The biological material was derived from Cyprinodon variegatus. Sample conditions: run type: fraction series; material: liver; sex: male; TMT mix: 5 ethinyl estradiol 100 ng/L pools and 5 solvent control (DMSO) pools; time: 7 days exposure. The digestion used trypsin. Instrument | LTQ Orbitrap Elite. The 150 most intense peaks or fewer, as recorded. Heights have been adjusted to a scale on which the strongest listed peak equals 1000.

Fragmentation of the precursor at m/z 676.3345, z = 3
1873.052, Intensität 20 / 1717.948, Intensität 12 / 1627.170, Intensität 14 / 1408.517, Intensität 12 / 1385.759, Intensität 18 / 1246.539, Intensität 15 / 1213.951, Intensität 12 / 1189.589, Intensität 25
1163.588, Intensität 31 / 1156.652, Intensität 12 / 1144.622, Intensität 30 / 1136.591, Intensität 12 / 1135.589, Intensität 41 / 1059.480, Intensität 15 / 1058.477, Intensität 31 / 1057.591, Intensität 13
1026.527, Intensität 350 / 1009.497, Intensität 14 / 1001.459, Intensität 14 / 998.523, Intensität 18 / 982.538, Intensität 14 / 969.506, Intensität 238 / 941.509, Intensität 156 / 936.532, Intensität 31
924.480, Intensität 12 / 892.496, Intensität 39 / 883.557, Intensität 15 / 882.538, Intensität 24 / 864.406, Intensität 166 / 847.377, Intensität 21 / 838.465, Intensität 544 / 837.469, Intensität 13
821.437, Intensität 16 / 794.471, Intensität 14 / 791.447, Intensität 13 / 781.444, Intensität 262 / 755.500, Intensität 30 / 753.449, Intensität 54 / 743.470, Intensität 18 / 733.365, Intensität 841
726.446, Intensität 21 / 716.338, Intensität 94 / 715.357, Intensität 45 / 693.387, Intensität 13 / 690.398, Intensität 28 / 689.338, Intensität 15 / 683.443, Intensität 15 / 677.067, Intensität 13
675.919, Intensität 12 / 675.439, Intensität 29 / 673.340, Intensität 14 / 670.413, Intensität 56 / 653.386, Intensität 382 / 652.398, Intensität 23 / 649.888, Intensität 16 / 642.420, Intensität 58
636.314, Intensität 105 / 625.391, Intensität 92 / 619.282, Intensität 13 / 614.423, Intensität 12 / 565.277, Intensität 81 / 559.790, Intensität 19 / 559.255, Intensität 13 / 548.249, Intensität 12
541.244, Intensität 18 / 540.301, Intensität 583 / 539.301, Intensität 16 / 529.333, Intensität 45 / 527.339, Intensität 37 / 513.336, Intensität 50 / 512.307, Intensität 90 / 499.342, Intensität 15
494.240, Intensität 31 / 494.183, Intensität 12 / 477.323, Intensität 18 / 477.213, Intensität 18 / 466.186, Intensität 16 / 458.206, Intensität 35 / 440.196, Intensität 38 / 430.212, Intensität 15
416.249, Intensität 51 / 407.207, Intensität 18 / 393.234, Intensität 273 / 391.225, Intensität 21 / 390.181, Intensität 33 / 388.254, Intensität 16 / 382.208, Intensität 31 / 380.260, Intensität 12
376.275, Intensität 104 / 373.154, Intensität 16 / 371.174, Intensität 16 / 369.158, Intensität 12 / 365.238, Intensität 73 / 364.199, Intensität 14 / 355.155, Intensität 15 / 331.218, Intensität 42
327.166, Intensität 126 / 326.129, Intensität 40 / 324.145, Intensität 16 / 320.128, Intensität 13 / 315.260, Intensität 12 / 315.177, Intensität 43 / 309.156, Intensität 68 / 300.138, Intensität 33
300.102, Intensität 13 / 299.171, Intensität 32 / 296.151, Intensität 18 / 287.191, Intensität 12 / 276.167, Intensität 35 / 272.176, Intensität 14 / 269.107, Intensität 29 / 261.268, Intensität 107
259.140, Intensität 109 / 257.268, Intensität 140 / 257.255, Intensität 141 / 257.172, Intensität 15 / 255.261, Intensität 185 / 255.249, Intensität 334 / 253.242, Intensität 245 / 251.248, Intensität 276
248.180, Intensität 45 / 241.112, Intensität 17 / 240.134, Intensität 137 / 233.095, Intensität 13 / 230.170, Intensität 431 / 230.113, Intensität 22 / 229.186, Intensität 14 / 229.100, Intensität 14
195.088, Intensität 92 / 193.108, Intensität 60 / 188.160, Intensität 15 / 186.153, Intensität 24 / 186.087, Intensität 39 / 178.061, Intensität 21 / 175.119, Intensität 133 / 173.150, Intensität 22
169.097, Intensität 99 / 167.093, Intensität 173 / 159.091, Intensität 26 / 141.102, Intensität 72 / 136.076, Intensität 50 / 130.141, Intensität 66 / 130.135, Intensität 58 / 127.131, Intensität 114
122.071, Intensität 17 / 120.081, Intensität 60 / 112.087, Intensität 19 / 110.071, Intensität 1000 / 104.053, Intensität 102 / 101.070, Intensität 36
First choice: (tmt)-YFIQGMGHMPAASMTR
Estimated probability: 0.99
Could also be: none
Formula: C86[13C]4H140N23[15N]O23S3
Monoisotopic mass: 2025.9790 Da
Explained intensity: 71%
Cleavages seen: 15 of 15
Measured neutral mass: 2025.982 Da
Fragment ions: 175.119 [y1 +R], 276.167 [y2 +T], 407.207 [y3 +M], 494.240 [y4 +S], 565.277 [y5 +A], 636.314 [y6 +A], 733.365 [y7 +P], 864.406 [y8 +M], 1001.459 [y9 +H], 1058.477 [y10 +G], 1246.539 [y12 +GM], 393.234 [b1 +(tmt)-Y], 540.301 [b2 +F], 653.386 [b3 +I], 781.444 [b4 +Q], 838.465 [b5 +G], 969.506 [b6 +M], 1026.527 [b7 +G], 1163.588 [b8 +H], 259.140 [y2-NH3], 390.181 [y3-NH3], 477.213 [y4-NH3], 548.249 [y5-NH3], 619.282 [y6-NH3], 715.357 [y7-H2O], 716.338 [y7-NH3], 847.377 [y8-NH3], 821.437 [b5-NH3], 1009.497 [b7-NH3], 365.238 [a1], 512.307 [a2], 625.391 [a3], 753.449 [a4], 941.509 [a6], 1135.589 [a8], 141.102 [PA-CO internal], 167.093 [GH-CO internal], 169.097 [PA internal], 186.087 [QG internal], 195.088 [GH internal], 229.100 [MP internal], 230.113 [AAS internal], 233.095 [MT internal], 240.134 [PAA internal], 241.112 [HM-CO internal], 269.107 [HM internal], 299.171 [IQG internal], 300.138 [MPA internal], 320.128 [SMT internal], 326.129 [MGH internal], 327.166 [PAAS internal], 371.174 [MPAA internal], 430.212 [IQGM internal], 458.206 [PAASM internal], 559.255 [PAASMT internal], 101.070 [immonium Q], 104.053 [immonium M], 110.071 [immonium H], 112.087 [immonium R-NH3], 120.081 [immonium F], 136.076 [immonium Y], 230.170 [whole tag], 127.131 [tag reporter], 130.135 [tag reporter], 130.141 [tag reporter], 1059.480 [y10 isotope], 1136.591 [a8 isotope]
Likely co-fragmented peptide: (tmt)-WLLLQSGEQPNK(tmt)R/3 at m/z 676.40, with 529.333 [b2], 642.420 [b3], 743.470 [y4], 755.500 [b4], 883.557 [b5], 1057.591 [y7], 1144.622 [y8], 1156.652 [b8]